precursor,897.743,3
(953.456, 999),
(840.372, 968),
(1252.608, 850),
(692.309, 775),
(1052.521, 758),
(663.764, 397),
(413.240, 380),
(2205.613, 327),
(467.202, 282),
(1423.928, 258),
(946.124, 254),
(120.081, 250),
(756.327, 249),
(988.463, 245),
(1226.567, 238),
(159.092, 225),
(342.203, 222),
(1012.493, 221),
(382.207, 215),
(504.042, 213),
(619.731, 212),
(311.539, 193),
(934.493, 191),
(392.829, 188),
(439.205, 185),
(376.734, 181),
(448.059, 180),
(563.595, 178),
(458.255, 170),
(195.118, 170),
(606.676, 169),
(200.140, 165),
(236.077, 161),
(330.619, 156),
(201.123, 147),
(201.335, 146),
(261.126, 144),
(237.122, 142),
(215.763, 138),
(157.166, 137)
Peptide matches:
- ANSGHPGAPM(+15.99)GM(+15.99)ADIAEVLWNDFMK 0.90
Calculated monoisotopic mass: 2690.1927 Da
Bonds covered: 7 of 24
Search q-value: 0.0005
Protein: Transketolase (THSYN_04815, A0A2K8U430)
Species: Candidatus Thiodictyon
Observed mass: 2690.207 Da
Residues whose order the peaks leave open: A1-H5, P6-A8, P9-D14, A16-E17, W20-K25
Peaks accounted for: 120.081 (imm(F)); 159.092 (imm(W)); 261.126 (y2-17); 342.203 (int EVL); 413.240 (int IAEV); 439.205 (a5); 467.202 (b5); 663.764 (b14(2+)); 692.309 (b8); 840.372 (y6); 953.456 (y7); 1052.521 (y8); 1252.608 (y10)

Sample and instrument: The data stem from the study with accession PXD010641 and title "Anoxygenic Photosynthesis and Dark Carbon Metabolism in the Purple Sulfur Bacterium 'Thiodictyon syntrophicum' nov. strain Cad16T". The sample analysed here came from Candidatus Thiodictyon syntrophicum str. Cad16. Experimental condition: strain: Cad16T; genome: GCA_002813775.1; material: cells from in situ dialysis bag culture; medium: autotrophic Pfennig's medium II; setting: Lake Cadagno chemocline, in situ. Protease for the digest: trypsin. Which instrument and fragmentation? Q Exactive and HCD.